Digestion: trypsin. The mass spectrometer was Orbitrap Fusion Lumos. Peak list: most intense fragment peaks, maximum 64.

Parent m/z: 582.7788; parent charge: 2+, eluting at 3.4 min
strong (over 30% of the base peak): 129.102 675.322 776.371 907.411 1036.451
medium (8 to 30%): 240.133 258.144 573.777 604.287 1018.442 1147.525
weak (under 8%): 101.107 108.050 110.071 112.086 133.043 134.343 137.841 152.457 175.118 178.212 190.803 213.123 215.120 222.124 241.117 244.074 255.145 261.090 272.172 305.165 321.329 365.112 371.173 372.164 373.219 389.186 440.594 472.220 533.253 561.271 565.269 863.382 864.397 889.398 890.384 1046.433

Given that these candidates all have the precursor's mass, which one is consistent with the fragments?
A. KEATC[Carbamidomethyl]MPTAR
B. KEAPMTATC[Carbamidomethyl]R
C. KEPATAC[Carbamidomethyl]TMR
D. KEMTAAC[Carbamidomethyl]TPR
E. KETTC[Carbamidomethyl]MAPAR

Pick D, KEMTAAC[Carbamidomethyl]TPR. A count of matched b and y ions gives 4 for A, 4 for B, 4 for C, 12 for D and 4 for E.

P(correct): 0.99
Fragment matches:
- 907.41: y8
- 1036.45: y9
- 776.37: y7
- 675.32: y6
- 604.29: y5
- 240.13: b2-H2O
- 573.78: p-H2O(2+)
- 1018.44: y9-H2O
- 258.14: b2
- 533.25: y4
- 175.12: y1
- 389.19: b3
- 255.15: y2-NH3
- 272.17: y2
- 561.27: b5
- 371.17: b3-H2O
- 101.11: a1
- 889.40: y8-H2O
- 241.12: b2-NH3
- 373.22: y3
- 890.38: y8-NH3
- 112.09: R-NH3 immonium
- 261.09: int EM
- 133.04: C(cam) immonium
- 372.16: b3-NH3
- 472.22: b4-H2O